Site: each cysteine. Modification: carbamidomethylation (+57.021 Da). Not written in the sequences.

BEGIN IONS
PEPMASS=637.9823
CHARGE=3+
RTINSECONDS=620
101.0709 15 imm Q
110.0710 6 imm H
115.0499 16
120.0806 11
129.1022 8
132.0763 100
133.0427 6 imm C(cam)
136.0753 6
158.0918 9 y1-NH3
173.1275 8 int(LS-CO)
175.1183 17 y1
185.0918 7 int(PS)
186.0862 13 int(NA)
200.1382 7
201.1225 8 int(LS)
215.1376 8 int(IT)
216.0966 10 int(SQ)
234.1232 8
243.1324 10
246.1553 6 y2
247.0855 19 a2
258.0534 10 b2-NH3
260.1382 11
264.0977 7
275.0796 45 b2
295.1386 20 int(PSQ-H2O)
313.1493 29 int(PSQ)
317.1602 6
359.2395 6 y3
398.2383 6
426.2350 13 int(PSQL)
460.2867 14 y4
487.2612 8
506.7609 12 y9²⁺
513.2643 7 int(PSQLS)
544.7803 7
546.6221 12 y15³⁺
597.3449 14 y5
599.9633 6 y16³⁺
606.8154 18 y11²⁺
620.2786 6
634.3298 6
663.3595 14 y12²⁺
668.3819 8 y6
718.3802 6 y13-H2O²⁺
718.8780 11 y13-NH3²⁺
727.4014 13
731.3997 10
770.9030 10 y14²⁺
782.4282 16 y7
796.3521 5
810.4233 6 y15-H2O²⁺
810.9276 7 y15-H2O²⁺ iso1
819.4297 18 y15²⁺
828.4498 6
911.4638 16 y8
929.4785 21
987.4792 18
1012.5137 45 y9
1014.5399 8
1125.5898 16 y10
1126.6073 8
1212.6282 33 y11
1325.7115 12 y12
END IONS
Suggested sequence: NCPSQLSITENAHTLAR, confident
Chemical formula: C78H130N26O28S
Share of listed intensity explained: 64%
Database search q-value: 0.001
Protein match: Fructose-bisphosphate aldolase (fba, Q86A67)
Position in protein: 152-168
Species: Dictyostelium discoideum
Neutral mass: 1910.925 Da

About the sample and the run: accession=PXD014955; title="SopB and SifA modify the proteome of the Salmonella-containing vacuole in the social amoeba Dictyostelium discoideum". Species in the dataset: Dictyostelium discoideum and Salmonella enterica subsp. enterica serovar Typhimurium str. 14028S. Sample details: fraction: gel slice 7. Proteins were cut into peptides with trypsin. Mass spectrometer Q Exactive, fragmentation HCD.